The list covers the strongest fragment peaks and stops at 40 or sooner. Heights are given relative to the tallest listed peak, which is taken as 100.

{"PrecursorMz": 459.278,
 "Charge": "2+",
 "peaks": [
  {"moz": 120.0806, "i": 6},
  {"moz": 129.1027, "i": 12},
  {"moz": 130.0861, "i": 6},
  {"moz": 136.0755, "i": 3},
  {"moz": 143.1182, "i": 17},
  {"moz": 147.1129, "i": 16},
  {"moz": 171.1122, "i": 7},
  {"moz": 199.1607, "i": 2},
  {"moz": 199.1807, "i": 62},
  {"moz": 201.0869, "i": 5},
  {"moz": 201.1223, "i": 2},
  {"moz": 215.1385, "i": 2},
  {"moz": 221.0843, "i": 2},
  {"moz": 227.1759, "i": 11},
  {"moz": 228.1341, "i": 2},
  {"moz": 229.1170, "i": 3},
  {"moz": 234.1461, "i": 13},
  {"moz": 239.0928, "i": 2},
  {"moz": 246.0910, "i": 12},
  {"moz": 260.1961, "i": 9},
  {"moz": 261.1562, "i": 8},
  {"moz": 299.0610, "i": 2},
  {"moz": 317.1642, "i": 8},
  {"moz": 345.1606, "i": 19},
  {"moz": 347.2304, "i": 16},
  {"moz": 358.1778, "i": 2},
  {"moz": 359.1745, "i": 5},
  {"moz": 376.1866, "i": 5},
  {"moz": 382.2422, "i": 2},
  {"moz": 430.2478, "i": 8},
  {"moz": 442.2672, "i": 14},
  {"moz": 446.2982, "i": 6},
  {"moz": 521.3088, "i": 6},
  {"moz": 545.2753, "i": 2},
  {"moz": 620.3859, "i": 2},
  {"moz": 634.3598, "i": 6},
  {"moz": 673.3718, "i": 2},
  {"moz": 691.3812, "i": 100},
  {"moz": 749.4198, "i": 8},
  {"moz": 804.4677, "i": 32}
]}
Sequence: LLGGMVLSK 0.99
Monoisotopic mass: 916.5416 Da
Share of listed intensity explained: 78%
Cleavages seen: 7 of 8
Residues whose order the peaks leave open: G4-M5
Peaks accounted for: 147.1129 [y1]; 234.1461 [y2]; 347.2304 [y3]; 446.2982 [y4]; 634.3598 [y6]; 691.3812 [y7]; 804.4677 [y8]; 227.1759 [b2]; 129.1027 [y1-H2O]; 130.0861 [y1-NH3]; 215.1385 [y4-NH3^2+]; 673.3718 [y7-H2O]; 199.1807 [a2]; 143.1182 [internal LG-CO]; 171.1122 [internal LG]; 201.1223 [internal LS]; 228.1341 [internal LGG]; 246.0910 [internal GGM]; 345.1606 [internal GGMV]; 359.1745 [internal LGGM]

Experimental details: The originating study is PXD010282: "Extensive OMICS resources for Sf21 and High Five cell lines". Species in the dataset: Spodoptera frugiperda and Trichoplusia ni. Sample conditions: strain: High Five; material: cells; extract: tryptic peptides, high pH reversed-phase prefractionated; method: MaxQuant Andromeda peak list, HCD FTMS. The digest was prepared with trypsin. Processing: isotope clusters collapsed and converted to charge 1; other peaks left as measured.